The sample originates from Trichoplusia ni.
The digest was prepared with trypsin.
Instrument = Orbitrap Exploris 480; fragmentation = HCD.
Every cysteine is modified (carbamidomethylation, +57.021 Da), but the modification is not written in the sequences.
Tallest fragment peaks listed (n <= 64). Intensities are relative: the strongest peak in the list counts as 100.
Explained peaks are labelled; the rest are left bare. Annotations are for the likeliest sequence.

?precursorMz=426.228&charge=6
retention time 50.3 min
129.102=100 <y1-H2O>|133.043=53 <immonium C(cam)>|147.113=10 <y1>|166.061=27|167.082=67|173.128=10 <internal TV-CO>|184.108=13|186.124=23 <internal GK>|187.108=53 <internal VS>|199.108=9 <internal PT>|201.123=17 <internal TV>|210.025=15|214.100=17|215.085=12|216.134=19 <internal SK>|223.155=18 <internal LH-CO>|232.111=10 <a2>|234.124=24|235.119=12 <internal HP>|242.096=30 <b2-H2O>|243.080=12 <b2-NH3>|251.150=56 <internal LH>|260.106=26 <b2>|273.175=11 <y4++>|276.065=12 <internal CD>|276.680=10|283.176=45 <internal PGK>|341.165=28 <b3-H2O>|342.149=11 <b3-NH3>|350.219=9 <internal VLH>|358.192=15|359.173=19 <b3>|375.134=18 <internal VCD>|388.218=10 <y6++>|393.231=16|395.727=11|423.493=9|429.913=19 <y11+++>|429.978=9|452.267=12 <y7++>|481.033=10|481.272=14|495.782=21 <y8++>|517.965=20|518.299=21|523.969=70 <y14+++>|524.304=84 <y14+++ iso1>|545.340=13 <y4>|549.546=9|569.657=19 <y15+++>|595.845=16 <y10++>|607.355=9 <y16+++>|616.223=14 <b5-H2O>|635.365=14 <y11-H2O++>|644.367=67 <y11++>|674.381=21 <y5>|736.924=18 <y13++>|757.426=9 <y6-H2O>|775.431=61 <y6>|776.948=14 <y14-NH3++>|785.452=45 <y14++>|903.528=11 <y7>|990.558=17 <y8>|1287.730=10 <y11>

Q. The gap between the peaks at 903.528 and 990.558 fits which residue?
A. The spacing comes out at 87.030. That corresponds to serine (S), residue mass 87.032.

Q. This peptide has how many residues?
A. Residue count: 22.

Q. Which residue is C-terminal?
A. Lysine, K.

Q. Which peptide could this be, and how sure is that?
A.
#1 QMVCDVLHPGKPTVSKTEIREK (confidence 99%)

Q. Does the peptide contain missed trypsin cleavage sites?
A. After K16 and R20; 2 in total.

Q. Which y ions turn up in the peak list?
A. y1, y4, y5, y6, y7, y8, y10, y11, y13, y14, y15 and y16.

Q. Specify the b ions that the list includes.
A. b2 and b3.

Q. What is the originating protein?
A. 40S ribosomal protein S24 (LOC113494829, A0A7E5VLP1), residues 23 to 44.